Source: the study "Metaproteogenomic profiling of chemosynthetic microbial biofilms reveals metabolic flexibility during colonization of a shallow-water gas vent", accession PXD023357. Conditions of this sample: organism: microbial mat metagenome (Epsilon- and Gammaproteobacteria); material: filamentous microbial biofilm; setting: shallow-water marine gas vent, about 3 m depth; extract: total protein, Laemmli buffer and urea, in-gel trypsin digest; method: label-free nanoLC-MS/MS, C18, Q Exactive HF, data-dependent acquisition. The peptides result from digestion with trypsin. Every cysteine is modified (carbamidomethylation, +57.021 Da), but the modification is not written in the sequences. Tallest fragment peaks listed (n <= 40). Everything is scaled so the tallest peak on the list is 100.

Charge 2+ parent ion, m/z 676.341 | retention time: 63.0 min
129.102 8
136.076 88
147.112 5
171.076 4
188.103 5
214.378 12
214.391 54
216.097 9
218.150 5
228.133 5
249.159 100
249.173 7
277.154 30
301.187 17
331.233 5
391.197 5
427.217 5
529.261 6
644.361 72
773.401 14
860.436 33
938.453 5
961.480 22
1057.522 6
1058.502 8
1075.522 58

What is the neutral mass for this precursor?
By the relation M = (m/z − 1.00728) × 2, M is 1350.667 Da.

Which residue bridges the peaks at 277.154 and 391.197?
Taking the difference yields 114.043, in agreement with asparagine (N), residue mass 114.043.

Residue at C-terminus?
K, lysine.

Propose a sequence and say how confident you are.
1) YLNTSEPSELAK (prob. 99%)

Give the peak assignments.
a2 at 249.159, immonium Y at 136.076, y6 at 644.361, y10 at 1075.522, y8 at 860.436, b2 at 277.154, y9 at 961.480, y7 at 773.401, internal NT at 216.097, y1-H2O at 129.102, y10-NH3 at 1058.502, y10-H2O at 1057.522, y10-H2O 2+ at 529.261, internal NT-CO at 188.103, b3 at 391.197, internal PSEL at 427.217, y3 at 331.233, y1 at 147.112, internal LN at 228.133, y2 at 218.150

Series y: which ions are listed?
y1, y2, y3, y6, y7, y8, y9 and y10.

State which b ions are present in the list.
b2 and b3.

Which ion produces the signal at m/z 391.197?
mz=391.197; ion=b3; description=the first 3 residues (YLN), charge 1+